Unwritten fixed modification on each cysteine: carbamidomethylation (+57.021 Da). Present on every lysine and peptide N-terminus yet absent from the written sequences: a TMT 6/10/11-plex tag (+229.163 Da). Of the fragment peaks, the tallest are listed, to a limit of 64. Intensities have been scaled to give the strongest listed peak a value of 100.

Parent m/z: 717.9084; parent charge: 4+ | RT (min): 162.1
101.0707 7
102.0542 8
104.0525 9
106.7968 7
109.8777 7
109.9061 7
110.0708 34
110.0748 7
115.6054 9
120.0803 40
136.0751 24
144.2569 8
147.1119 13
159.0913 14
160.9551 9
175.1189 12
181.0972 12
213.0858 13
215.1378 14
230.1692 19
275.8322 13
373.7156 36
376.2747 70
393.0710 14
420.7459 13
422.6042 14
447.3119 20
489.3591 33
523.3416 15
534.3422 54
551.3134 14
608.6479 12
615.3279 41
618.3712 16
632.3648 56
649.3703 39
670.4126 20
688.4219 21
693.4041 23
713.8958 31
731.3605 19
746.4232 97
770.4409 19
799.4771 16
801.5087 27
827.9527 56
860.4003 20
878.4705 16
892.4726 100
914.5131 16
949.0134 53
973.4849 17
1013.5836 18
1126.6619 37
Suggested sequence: DILATNGVIHYIDELLIPDSAK, very strong, 99%
Elemental formula: C125[13C]8H216N28[15N]2O39 | Calculated mass: 2867.6050 Da | Bond coverage: 14 of 21 | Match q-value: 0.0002 | Protein match: Transforming growth factor-beta-induced protein ig-h3 (TGFBI, A0ABI7XWC1) | Position in protein: 356-377 | Species: Felis catus | Residues whose order the peaks leave open: D1-G7
Fragment ions:
102.0542: immonium E
110.0708: immonium H
136.0751: immonium Y
213.0858: internal PD
230.1692: whole tag
373.7156: y5++
376.2747: y1
447.3119: y2
534.3422: y3
632.3648: b10++
649.3703: y4
713.8958: b11++
746.4232: y5
770.4409: b12++
827.9527: b13++
892.4726: b14++
914.5131: b7
949.0134: b15++
1013.5836: b8
1126.6619: b9

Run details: In terms of species, the sample is from Felis catus. Recorded for this sample: material: kidney cortex. enzyme=trypsin. MS used: Orbitrap Fusion Lumos.